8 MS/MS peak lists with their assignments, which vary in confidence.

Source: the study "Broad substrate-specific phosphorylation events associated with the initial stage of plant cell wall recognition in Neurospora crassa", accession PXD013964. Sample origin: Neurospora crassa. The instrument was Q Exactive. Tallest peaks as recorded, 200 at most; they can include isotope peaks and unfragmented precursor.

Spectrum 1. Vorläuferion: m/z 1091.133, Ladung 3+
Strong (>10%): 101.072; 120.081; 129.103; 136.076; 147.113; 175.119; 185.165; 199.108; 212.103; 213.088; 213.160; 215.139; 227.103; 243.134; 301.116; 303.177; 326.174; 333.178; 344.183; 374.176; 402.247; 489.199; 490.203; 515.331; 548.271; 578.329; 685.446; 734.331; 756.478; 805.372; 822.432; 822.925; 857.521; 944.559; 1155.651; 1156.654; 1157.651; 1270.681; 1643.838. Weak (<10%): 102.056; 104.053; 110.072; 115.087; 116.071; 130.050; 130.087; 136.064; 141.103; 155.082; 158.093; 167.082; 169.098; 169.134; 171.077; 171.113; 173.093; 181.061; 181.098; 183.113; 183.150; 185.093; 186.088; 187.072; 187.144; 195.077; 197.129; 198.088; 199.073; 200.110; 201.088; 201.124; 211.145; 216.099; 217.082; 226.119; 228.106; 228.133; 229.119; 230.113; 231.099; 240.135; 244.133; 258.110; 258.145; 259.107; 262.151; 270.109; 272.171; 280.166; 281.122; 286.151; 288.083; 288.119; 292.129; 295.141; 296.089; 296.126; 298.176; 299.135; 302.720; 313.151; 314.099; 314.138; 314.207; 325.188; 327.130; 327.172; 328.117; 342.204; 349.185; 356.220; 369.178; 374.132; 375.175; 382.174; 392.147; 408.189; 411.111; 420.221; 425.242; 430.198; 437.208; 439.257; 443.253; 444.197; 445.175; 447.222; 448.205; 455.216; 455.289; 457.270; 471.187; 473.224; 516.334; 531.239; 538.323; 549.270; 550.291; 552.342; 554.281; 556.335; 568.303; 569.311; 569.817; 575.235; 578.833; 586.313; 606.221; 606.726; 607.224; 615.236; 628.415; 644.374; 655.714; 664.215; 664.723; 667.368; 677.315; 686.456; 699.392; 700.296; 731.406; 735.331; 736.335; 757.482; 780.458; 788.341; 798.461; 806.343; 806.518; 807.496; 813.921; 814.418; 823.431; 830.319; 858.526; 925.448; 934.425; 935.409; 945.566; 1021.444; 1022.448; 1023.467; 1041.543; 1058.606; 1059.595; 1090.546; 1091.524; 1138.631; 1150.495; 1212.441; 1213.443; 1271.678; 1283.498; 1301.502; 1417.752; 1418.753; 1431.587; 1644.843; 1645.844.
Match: unassigned

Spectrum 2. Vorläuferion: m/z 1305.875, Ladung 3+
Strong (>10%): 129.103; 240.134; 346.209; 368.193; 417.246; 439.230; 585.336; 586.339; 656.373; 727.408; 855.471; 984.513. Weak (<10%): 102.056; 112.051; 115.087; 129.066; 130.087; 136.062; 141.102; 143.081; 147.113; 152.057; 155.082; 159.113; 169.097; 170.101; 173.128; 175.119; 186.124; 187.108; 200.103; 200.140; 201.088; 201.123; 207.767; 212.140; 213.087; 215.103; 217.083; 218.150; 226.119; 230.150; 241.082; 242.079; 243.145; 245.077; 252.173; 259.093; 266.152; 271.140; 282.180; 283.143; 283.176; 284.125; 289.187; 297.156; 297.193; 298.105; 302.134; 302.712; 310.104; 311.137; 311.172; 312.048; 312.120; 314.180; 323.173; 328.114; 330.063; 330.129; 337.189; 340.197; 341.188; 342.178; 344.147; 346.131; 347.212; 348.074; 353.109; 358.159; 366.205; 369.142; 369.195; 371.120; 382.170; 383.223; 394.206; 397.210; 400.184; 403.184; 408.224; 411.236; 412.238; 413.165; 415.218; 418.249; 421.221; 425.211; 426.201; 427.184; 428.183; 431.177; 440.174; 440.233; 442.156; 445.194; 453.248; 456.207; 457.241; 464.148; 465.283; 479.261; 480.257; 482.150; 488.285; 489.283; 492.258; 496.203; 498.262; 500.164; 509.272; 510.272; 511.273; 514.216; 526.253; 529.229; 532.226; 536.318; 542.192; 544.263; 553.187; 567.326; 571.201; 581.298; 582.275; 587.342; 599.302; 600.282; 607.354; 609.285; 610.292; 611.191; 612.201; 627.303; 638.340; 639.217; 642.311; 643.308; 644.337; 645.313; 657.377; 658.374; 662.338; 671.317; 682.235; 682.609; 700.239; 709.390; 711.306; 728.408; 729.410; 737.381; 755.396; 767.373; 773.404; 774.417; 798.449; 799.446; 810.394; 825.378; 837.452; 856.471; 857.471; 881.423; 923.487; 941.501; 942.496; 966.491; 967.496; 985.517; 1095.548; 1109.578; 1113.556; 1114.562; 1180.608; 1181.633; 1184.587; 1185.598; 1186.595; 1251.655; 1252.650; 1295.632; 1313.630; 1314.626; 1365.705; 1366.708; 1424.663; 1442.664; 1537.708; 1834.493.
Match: no confident match

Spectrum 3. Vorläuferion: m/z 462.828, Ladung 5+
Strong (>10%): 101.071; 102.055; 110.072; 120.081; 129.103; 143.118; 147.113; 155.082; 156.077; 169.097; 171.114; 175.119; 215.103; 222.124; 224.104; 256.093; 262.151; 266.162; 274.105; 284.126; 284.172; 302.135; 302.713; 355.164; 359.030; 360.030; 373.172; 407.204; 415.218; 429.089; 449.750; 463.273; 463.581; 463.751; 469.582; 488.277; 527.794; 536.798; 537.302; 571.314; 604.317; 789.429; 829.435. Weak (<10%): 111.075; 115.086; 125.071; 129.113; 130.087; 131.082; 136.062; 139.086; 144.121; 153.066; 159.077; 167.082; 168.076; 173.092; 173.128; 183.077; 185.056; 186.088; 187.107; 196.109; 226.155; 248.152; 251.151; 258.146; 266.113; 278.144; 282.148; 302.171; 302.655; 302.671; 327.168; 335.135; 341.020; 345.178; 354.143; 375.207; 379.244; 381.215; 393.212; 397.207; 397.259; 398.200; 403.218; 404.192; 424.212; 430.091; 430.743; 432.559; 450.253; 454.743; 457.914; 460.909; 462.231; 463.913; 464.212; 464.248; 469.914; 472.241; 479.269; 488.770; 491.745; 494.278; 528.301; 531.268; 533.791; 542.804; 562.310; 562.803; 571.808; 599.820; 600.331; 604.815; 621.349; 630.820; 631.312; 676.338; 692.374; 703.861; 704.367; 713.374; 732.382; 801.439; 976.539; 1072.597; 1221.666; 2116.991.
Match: VDSAVQGLEATS[Phospho]PPKESHIHK
P(correct): 95%
Backbone bonds with an ion: 10 of 20
Fragment assignments: [(110.072, "immonium H"), (129.103, "y(1)-18"), (536.798, "y(9)^2"), (355.164, "b(4)-18"), (373.172, "b(4)"), (266.162, "y(2)-18"), (101.071, "immonium Q"), (284.172, "y(2)"), (102.055, "immonium E"), (215.103, "b(2)"), (284.126, "b(3)-18"), (147.113, "y(1)"), (256.093, "DSA-18 internal"), (527.794, "y(9)-18^2"), (415.218, "LEAT internal"), (537.302, "y(9)^2 iso1"), (571.314, "y(10)-98^2"), (274.105, "DSA internal"), (604.317, "y(5)-17"), (302.135, "b(3)"), (488.277, "y(8)^2"), (130.087, "y(1)-17"), (258.146, "SAV internal"), (479.269, "y(8)-18^2"), (187.107, "a(2)"), (571.808, "y(10)-98^2 iso1"), (732.382, "y(6)-18"), (528.301, "y(9)-18^2 iso1"), (472.241, "b(5)"), (302.171, "y(5)-18^2"), (345.178, "a(4)"), (692.374, "PKESHI internal"), (1072.597, "y(9)"), (488.770, "y(8)^2 iso1"), (111.075, "immonium H iso1"), (430.743, "y(7)-18^2"), (397.259, "y(3)"), (302.671, "y(5)-18^2 iso1"), (379.244, "y(3)-18"), (621.349, "y(5)"), (676.338, "PPKESH internal"), (354.143, "ESH internal")]

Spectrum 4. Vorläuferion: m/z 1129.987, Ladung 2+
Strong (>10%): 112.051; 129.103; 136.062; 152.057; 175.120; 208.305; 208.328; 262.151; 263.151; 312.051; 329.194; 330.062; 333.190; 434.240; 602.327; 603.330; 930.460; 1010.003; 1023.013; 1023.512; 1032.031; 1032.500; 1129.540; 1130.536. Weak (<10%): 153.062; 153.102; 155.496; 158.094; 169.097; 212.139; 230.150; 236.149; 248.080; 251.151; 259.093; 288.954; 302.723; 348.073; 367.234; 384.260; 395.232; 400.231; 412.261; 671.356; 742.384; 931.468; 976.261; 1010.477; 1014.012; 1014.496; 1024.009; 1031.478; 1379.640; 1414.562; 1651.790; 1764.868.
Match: KTS[Phospho]ISANTSNFSTAS[Phospho]PATASR
P(correct): 50%
Alternative assignments: KTSIS[Phospho]ANTSNFSTAS[Phospho]PATASR (20%); KT[Phospho]SISANTSNFSTAS[Phospho]PATASR (10%); KTSISANTS[Phospho]NFSTAS[Phospho]PATASR (10%)
Localization is not certain.
Fragment assignments for the first candidate: [(602.327, "y(6)"), (175.120, "y(1)"), (333.190, "y(3)"), (930.460, "y(10)-98"), (434.240, "y(4)"), (603.330, "y(6) iso1"), (262.151, "y(2)"), (212.139, "b(2)-18"), (671.356, "y(7)-98"), (230.150, "b(2)"), (412.261, "b(4)-98"), (1651.790, "y(17)-98"), (931.468, "y(10)-98 iso1"), (1764.868, "y(18)-98"), (742.384, "y(8)-98"), (158.094, "y(1)-17")]

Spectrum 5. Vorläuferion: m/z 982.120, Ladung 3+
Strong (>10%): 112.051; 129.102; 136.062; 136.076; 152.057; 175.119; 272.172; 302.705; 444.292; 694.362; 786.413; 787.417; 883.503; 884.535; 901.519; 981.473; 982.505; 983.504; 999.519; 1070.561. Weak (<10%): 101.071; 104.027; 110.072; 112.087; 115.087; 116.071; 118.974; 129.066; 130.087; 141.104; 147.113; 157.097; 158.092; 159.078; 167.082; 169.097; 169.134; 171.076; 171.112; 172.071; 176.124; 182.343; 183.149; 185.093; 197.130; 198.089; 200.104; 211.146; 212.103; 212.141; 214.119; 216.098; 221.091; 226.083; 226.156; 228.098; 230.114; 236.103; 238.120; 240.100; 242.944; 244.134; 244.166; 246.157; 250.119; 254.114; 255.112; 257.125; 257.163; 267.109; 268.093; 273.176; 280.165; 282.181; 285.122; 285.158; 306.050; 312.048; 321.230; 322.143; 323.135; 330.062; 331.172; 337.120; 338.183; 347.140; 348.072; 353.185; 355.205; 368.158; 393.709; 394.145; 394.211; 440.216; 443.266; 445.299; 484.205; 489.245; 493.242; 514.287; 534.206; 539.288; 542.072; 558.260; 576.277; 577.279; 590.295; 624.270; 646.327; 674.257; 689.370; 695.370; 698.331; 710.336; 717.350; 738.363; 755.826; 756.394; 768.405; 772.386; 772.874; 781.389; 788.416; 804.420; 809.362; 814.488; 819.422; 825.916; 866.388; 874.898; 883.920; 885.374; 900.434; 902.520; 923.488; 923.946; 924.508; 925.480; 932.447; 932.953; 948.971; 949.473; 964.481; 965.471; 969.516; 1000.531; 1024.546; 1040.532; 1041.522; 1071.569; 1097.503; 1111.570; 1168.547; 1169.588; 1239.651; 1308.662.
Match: KPLAQQQETSQS[Phospho]PSSVAGGVPLSGTSS[Phospho]R
P(correct): 25%
Alternative assignments: KPLAQQQETSQS[Phospho]PSSVAGGVPLSGTS[Phospho]SR (20%); KPLAQQQETSQS[Phospho]PSSVAGGVPLS[Phospho]GTSSR (15%); KPLAQQQETSQS[Phospho]PSSVAGGVPLSGT[Phospho]SSR (10%)
Localization is not certain.
Fragment assignments for the first candidate: [(786.413, "y(8)-98"), (175.119, "y(1)"), (787.417, "y(8)-98 iso1"), (999.519, "y(11)-98"), (1070.561, "y(12)-98"), (226.156, "b(2)"), (576.277, "y(6)-98"), (1000.531, "y(11)-98 iso1"), (866.388, "y(8)-18"), (923.488, "b(8)"), (1024.546, "b(9)"), (674.257, "y(6)"), (1168.547, "y(12)"), (1239.651, "b(11)"), (1071.569, "y(12)-98 iso1"), (1111.570, "b(10)"), (393.709, "y(8)-98^2"), (1097.503, "y(11)"), (932.447, "b(19)-98^2"), (689.370, "y(7)-98"), (197.130, "b(4)-17^2"), (1308.662, "b(12)-98"), (965.471, "y(9)-18"), (101.071, "immonium Q"), (932.953, "b(19)-98^2 iso1"), (214.119, "GGV internal"), (285.158, "VAGG internal"), (577.279, "y(6)-98 iso1"), (321.230, "b(3)-18"), (394.211, "y(8)-98^2 iso1"), (331.172, "y(3)-98"), (1169.588, "y(13)-98"), (176.124, "y(1) iso1"), (282.181, "PLA internal"), (112.087, "immonium R-17"), (489.245, "y(5)-98"), (244.134, "y(2)-98"), (788.416, "y(8)-98 iso2"), (355.205, "PLSG internal"), (158.092, "y(1)-17")]

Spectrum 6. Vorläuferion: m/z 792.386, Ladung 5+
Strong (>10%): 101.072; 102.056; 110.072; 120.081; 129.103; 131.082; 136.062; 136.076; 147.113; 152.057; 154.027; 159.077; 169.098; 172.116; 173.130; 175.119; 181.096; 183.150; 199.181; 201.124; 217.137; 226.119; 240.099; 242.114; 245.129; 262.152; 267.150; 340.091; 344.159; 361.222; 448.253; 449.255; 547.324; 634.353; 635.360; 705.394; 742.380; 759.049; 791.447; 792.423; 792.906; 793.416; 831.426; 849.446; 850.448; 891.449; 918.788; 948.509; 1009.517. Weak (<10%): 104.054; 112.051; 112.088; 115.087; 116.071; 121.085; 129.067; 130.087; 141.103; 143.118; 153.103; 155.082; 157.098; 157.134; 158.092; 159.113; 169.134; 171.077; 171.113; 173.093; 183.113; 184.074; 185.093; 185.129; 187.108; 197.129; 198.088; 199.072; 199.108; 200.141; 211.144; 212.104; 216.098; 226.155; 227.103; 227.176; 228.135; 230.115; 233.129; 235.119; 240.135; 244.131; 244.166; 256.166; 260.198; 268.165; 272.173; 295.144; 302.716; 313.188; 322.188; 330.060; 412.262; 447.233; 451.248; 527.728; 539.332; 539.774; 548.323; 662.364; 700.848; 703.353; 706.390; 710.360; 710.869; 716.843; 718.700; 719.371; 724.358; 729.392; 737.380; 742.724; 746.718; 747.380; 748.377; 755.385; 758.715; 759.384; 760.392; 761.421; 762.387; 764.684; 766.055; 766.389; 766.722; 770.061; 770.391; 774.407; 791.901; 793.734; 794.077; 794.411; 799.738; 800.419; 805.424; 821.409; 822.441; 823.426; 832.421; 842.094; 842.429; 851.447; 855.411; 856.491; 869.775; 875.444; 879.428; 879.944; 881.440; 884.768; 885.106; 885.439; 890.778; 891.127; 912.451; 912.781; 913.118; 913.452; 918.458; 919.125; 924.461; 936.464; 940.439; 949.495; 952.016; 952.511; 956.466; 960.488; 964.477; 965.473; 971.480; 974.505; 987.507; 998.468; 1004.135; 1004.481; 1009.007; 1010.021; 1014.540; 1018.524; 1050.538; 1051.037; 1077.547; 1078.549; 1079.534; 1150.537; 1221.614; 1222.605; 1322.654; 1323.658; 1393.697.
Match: no confident match

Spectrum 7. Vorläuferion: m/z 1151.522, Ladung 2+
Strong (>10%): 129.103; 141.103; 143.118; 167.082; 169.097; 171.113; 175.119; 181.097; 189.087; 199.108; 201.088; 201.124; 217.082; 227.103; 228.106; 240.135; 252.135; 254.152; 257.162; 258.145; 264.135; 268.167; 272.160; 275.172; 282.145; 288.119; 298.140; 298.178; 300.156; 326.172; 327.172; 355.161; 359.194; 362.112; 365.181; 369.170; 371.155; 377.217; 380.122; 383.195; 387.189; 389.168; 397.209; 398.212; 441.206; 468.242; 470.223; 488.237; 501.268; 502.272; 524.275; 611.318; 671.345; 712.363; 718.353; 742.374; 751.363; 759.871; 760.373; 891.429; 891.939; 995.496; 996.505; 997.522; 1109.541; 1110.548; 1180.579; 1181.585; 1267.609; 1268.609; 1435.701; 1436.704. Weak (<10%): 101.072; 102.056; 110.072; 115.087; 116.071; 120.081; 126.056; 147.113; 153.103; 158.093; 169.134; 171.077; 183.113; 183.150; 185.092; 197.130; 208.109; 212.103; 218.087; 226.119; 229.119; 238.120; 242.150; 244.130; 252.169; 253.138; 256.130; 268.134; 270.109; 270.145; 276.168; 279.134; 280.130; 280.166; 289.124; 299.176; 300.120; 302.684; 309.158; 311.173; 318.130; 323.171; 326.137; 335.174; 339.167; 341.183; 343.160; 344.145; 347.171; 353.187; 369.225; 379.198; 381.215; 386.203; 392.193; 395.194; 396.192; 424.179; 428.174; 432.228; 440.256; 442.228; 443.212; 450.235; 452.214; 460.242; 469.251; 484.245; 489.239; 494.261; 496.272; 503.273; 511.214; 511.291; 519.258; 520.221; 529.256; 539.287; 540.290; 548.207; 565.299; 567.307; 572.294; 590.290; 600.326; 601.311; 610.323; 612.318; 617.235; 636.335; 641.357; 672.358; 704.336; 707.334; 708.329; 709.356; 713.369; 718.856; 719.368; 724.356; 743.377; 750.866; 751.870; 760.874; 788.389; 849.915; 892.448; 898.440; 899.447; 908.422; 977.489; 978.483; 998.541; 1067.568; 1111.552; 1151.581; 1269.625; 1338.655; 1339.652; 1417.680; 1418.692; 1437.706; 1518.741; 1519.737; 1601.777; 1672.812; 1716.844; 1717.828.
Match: SEAVTPTT[Phospho]PASANPWTSFTTR
P(correct): 98%
Backbone bonds with an ion: 16 of 20
Fragment assignments: [(288.119, "b(3)"), (995.496, "y(8)"), (217.082, "b(2)"), (1435.701, "y(13)"), (996.505, "y(8) iso1"), (1436.704, "y(13) iso1"), (1267.609, "y(11)"), (380.122, "PTT[Phospho] internal"), (1109.541, "y(9)"), (611.318, "y(5)"), (759.871, "y(14)-98^2"), (1180.579, "y(10)"), (175.119, "y(1)"), (282.145, "EAV-18 internal"), (272.160, "AVT internal"), (760.373, "y(14)-98^2 iso1"), (712.363, "y(6)"), (387.189, "b(4)"), (488.237, "b(5)"), (1268.609, "y(11) iso1"), (362.112, "PTT[Phospho]-18 internal"), (1110.548, "y(9) iso1"), (359.194, "a(4)"), (189.087, "a(2)"), (327.172, "PASA internal"), (377.217, "y(3)"), (298.178, "VTP internal"), (997.522, "y(8) iso2"), (718.353, "y(13)^2"), (254.152, "AVT-18 internal"), (300.156, "EAV internal"), (470.223, "b(5)-18"), (441.206, "PASAN internal"), (1181.585, "y(10) iso1"), (120.081, "immonium F"), (270.109, "b(3)-18"), (1518.741, "y(14)-98"), (898.440, "y(7)"), (276.168, "y(2)"), (548.207, "PTT[Phospho]PA internal"), (1437.706, "y(13) iso2"), (1338.655, "y(12)"), (280.166, "VTP-18 internal"), (256.130, "PAS internal"), (238.120, "PAS-18 internal"), (289.124, "b(3) iso1"), (1716.844, "y(16)-98"), (760.874, "y(14)-98^2 iso2"), (1519.737, "y(14)-98 iso1"), (1417.680, "y(13)-18"), (709.356, "y(13)-18^2"), (1717.828, "y(16)-98 iso1"), (718.856, "y(13)^2 iso1"), (612.318, "y(5) iso1"), (1339.652, "y(12) iso1"), (713.369, "y(6) iso1"), (998.541, "y(8) iso3"), (460.242, "a(5)"), (899.447, "y(7) iso1"), (1111.552, "y(9) iso2"), (489.239, "b(5) iso1"), (102.056, "immonium E"), (977.489, "y(8)-18"), (218.087, "b(2) iso1"), (1269.625, "y(11) iso2"), (978.483, "y(8)-18 iso1"), (299.176, "VTP internal iso1"), (1418.692, "y(13)-18 iso1"), (719.368, "y(13)^2 iso2"), (158.093, "y(1)-17")]

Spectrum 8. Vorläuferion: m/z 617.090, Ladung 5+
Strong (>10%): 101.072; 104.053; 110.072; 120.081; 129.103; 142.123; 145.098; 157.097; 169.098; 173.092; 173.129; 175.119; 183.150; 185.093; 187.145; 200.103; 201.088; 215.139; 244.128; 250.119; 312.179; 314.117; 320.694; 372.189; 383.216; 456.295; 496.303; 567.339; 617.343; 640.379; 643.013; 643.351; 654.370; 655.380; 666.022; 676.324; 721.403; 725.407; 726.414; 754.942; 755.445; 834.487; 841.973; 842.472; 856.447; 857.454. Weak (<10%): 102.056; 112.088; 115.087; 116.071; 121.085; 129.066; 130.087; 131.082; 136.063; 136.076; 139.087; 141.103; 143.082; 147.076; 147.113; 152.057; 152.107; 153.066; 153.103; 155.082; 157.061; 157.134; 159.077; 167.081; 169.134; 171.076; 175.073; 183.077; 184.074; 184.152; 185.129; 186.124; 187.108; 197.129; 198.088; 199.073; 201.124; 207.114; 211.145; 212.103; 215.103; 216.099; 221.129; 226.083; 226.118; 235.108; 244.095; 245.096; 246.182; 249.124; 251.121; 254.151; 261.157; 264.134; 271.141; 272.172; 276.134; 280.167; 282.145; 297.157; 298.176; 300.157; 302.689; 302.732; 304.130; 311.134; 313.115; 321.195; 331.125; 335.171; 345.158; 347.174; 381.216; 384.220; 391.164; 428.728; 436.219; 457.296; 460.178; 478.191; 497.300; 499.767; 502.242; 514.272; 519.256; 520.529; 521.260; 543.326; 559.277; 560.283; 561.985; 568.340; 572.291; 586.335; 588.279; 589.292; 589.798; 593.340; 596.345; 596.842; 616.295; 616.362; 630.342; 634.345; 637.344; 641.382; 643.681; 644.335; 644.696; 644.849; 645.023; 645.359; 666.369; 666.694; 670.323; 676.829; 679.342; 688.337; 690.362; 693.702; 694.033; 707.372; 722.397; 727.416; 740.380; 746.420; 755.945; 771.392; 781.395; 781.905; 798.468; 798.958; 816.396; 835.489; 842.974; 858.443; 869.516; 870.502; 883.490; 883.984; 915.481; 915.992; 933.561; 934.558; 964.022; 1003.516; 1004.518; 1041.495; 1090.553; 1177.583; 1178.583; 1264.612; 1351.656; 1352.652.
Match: unidentified